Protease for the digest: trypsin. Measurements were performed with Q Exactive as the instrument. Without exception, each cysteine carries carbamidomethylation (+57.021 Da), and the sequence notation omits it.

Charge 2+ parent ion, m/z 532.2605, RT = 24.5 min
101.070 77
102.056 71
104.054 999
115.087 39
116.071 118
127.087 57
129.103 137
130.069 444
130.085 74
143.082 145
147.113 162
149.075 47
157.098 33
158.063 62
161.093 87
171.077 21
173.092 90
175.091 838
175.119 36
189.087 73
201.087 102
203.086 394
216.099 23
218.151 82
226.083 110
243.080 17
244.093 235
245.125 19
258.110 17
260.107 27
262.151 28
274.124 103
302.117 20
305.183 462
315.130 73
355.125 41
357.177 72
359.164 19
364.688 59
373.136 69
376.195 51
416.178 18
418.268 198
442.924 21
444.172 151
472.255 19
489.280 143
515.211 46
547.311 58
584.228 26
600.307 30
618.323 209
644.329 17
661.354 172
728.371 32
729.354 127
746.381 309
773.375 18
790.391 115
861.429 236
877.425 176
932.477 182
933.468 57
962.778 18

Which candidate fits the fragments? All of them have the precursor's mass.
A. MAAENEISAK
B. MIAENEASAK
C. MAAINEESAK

A, i.e. MAAENEISAK. The number of matched b and y ions is 11 for A, 4 for B and 8 for C.

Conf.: 0.99
Fragment annotation:
102.056: imm. E
104.054: imm. M
115.087: internal AA-CO
129.103: y(1)-H2O
130.085: y(1)-NH3
143.082: internal AA
147.113: y(1)
173.092: internal AE-CO
175.091: a(2)
201.087: internal AE
203.086: b(2)
216.099: internal EN-CO
218.151: y(2)
226.083: internal EN-H2O
244.093: internal EN
274.124: b(3)
305.183: y(3)
315.130: internal AEN
355.125: internal ENE-H2O
357.177: internal NEI
373.136: internal ENE
418.268: y(4)
444.172: internal AENE
547.311: y(5)
644.329: y(6)-NH3
661.354: y(6)
773.375: y(7)-NH3
790.391: y(7)
861.429: y(8)
932.477: y(9)
Probable second peptide in the scan: STMQELNSR, charge 2, m/z 533.26; its peaks: y(1) 175.119, b(2) 189.087, y(2) 262.151, y(3) 376.195, y(4) 489.280, y(5) 618.323, y(6) 746.381, y(7) 877.425